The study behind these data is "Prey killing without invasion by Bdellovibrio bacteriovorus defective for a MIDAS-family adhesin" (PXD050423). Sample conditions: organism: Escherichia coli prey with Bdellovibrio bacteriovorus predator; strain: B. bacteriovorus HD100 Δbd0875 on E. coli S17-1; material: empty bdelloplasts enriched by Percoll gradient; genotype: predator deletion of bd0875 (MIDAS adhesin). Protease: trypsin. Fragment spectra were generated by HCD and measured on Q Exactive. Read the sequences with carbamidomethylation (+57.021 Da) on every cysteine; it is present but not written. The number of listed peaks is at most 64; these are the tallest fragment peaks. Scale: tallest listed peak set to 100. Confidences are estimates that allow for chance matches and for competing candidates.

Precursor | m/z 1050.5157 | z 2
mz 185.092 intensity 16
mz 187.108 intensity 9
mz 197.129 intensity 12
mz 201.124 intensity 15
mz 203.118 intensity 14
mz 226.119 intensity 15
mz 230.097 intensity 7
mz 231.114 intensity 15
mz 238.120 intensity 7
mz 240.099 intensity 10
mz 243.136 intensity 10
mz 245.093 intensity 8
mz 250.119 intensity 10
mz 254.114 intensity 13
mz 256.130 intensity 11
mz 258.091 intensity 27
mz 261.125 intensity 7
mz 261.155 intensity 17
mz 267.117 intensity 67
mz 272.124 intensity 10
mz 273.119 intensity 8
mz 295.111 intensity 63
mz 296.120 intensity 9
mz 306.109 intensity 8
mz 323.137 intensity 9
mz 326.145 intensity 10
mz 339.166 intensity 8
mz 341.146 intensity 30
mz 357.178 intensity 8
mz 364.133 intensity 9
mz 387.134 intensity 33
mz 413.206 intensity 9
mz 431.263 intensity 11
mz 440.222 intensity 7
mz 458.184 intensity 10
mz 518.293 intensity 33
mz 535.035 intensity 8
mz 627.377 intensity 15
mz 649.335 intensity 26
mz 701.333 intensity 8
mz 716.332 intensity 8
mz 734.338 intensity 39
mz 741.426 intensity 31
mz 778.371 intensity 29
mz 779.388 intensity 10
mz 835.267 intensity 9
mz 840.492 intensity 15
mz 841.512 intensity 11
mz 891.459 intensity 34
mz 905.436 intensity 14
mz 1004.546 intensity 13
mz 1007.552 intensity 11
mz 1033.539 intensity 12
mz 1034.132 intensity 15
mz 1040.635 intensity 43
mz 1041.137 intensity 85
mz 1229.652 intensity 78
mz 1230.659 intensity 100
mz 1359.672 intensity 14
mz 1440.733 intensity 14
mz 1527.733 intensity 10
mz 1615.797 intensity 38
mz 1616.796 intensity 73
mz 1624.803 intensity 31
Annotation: y2 at 261.16; y4 at 431.26; y5 at 518.29; y6 at 649.34; y7 at 778.37; y8 at 891.46; y9 at 1004.55; y14 at 1527.73; y15 at 1624.80; b2 at 187.11; y17-NH3 2+ at 905.44; b3-H2O at 256.13; b4-H2O at 357.18
Candidate peptides:
1) VSSTTPSSGEYLLEMSGINK (99%)
Molecular formula: C89H146N22O34S
Explained intensity: 18%
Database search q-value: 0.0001